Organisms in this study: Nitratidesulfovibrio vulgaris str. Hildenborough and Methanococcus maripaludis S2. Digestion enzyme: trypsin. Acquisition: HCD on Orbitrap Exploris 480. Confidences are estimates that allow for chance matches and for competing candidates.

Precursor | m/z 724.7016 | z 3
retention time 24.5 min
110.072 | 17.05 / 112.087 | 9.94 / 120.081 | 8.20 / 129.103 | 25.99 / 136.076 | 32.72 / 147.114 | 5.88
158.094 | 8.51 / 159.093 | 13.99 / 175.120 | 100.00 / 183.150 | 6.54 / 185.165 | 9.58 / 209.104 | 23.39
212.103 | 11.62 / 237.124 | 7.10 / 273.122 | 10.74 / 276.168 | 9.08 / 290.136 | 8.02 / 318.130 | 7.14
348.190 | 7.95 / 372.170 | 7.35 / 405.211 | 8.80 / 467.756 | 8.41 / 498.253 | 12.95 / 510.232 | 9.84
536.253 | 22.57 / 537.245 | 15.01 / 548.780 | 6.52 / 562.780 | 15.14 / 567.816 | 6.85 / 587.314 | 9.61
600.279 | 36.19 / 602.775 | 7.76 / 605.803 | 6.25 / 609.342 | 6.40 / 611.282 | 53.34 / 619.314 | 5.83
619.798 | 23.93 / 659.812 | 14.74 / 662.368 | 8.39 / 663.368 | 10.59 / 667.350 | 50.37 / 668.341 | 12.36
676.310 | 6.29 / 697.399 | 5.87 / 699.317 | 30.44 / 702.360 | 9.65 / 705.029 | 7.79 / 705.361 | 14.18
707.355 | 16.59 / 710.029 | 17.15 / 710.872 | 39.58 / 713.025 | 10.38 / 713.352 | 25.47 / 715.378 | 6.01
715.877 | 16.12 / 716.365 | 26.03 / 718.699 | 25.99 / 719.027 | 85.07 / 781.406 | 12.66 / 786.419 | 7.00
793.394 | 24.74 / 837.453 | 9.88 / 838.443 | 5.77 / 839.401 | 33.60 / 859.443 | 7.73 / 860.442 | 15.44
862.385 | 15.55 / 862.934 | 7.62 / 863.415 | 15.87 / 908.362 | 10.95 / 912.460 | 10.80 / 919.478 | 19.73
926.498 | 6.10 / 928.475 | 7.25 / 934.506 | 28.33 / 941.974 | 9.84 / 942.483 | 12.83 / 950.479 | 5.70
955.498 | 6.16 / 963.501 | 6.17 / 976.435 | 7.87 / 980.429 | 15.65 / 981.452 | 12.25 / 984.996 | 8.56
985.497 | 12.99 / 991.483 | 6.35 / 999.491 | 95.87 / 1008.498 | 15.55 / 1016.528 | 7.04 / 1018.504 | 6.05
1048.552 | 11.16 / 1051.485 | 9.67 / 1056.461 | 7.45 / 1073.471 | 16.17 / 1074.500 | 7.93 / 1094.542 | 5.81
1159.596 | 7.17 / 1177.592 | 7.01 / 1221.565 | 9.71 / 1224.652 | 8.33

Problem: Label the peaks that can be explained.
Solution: imm(H) = 110.072, imm(R-NH3) = 112.087, imm(Y) = 136.076, y1-NH3 = 158.094, imm(W) = 159.093, y1 = 175.120, internal NP = 212.103, y2-NH3 = 273.122, a2 = 290.136, b2 = 318.130, y8 2+ = 467.756, b7 2+ = 498.253, y4 = 510.232, b8 2+ = 562.780, b4 = 587.314, y5 = 611.282, b9 2+ = 619.798, b10-NH3 2+ = 659.812, y11 2+ = 667.350, b5-NH3 = 707.355, b11-NH3 2+ = 716.365, p-H2O 3+ = 718.699, p-NH3 3+ = 719.027, b12 2+ = 781.406, y13 2+ = 793.394, y7 = 837.453, b6 = 839.401, b14 2+ = 860.442, y14-NH3 2+ = 862.934, y15-NH3 2+ = 919.478, y8 = 934.506, b15 2+ = 941.974, b15 2+ isotope = 942.483, y16-NH3 2+ = 984.996, y16-NH3 2+ isotope = 985.497, b16 2+ = 999.491, y9 = 1048.552, y10 = 1177.592, b9-NH3 = 1221.565

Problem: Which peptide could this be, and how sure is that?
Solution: WMLRHDRENPLLTGYDR, secure

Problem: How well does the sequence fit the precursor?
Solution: Theory gives m/z 724.6971; the error is then +6.2 ppm.

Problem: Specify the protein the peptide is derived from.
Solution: Phosphomethylpyrimidine synthase (thiC, Q72C73, Nitratidesulfovibrio vulgaris), residues 196 to 212.

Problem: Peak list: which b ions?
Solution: b2, b4, b6, b7, b8, b9, b12, b14, b15 and b16.

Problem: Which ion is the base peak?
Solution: m/z 175.120 is identified as y1, representing the last residue (R), charge 1+.